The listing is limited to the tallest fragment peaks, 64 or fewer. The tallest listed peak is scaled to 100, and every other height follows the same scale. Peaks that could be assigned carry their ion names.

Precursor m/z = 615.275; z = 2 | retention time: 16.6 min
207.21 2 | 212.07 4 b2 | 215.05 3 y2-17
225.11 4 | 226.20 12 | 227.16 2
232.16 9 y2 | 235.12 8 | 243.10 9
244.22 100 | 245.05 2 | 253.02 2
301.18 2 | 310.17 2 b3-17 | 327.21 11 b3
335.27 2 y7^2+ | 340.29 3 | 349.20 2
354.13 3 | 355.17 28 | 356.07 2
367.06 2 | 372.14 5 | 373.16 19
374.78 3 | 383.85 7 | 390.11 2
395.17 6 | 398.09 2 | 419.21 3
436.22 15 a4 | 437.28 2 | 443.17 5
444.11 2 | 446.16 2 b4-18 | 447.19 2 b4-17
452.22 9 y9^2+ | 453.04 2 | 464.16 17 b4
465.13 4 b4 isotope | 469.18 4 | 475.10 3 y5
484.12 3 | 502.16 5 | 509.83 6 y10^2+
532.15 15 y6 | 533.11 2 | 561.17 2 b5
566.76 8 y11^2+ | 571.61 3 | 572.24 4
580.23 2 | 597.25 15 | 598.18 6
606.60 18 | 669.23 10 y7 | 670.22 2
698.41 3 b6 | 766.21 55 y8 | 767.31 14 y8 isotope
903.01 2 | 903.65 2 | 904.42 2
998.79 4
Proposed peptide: PNDHPHGGGEGR
Chance of being right: 99%
Formula: C49H72N20O18
Cleavages seen: 8 of 11
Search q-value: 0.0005
From protein: Large ribosomal subunit protein uL2 (rplB, P42919)
Position in protein: 227-238
Precursor neutral mass: 1228.535 Da

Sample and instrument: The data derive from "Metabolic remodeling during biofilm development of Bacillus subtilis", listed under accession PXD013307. The sample material stems from Bacillus subtilis subsp. subtilis NCIB 3610 = ATCC 6051 = DSM 10. Sample conditions: strain: NCIB 3610; material: pellicle biofilm cells; time: 32 h. Enzyme: trypsin. The technique used to fragment the peptides was HCD. The fragment scans are low resolution (about ±0.5 m/z).